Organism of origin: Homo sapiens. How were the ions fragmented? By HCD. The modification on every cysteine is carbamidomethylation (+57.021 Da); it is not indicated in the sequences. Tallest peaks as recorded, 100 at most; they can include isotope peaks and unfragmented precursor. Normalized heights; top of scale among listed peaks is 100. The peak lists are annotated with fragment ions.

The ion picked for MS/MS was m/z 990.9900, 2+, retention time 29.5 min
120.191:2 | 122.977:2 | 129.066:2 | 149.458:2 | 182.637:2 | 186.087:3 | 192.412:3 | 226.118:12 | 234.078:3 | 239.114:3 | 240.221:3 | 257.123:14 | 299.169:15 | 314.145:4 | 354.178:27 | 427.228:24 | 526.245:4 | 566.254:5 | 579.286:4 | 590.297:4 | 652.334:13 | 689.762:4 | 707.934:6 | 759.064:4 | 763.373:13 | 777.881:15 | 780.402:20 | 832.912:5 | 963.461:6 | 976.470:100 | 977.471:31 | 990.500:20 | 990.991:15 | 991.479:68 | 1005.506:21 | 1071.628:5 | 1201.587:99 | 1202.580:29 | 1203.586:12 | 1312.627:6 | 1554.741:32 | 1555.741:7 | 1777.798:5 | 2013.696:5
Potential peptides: unidentified